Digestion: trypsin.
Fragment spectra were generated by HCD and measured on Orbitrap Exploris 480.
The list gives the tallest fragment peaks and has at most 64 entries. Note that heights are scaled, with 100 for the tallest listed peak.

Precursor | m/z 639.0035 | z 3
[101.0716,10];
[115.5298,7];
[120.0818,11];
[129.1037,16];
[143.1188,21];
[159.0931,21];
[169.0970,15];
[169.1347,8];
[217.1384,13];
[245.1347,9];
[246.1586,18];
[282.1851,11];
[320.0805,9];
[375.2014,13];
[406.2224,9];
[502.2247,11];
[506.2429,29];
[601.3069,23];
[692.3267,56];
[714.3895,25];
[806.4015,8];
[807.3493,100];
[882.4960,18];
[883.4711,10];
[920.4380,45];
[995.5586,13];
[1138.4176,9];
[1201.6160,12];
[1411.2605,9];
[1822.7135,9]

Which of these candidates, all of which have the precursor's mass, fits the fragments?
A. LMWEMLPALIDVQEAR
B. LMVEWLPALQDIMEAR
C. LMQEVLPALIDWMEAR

Option C.

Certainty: 99%
Labelled peaks:
- Imm-Q, 101.0716
- Imm-W, 159.0931
- internal PA, 169.0970
- a_2, 217.1384
- b_2, 245.1347
- y_2, 246.1586
- internal LPA, 282.1851
- y_3, 375.2014
- y_4, 506.2429
- b_5, 601.3069
- y_5, 692.3267
- b_6, 714.3895
- y_6, 807.3493
- b_8, 882.4960
- y_7, 920.4380
- b_9, 995.5586
- y_10, 1201.6160